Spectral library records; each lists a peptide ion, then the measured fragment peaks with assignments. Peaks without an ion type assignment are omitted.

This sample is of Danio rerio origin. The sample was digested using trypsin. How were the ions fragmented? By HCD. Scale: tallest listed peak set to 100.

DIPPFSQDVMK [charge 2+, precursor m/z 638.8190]
147.113 41 y1
201.124 71 a2
278.154 17 y2
377.223 11 y3
476.235 38 y8^2+
476.736 42 y8^2+ isotope
524.762 85 y9^2+
525.263 100 y9^2+ isotope
575.246 10 int PFSQD
672.299 36 int PPFSQD
707.341 19 y6
854.409 21 y7
951.467 55 y8
1048.513 22 y9
Match probability: 99%

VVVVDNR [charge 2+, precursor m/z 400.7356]
87.056 5 Imm-N
158.093 5 y1-NH3
171.150 100 a2
175.119 26 y1
199.145 44 b2
272.136 9 y2-NH3
289.163 61 y2
404.190 12 y3
503.259 34 y4
602.327 99 y5
701.396 18 y6
Match probability: 99%

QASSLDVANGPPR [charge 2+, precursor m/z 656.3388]
155.082 27 int GP
172.108 36 a2
175.119 9 y1
182.093 25 b2-H2O
183.077 13 b2-NH3
200.104 26 b2
269.125 9 b3-H2O
270.109 7 b3-NH3
316.151 8 int SLD
352.198 11 y3-NH3
356.157 8 b4-H2O
357.141 10 b4-NH3
369.225 17 y3
403.182 7 int SSLD
426.247 24 y4
540.290 26 y5
584.268 10 b6-H2O
585.253 9 b6-NH3
611.328 66 y6
647.333 68 precursor-H2O^2+
710.396 64 y7
808.395 7 y8-NH3
825.423 100 y8
938.509 32 y9
1025.540 37 y10
1112.573 100 y11
1183.609 16 y12
Match probability: 99%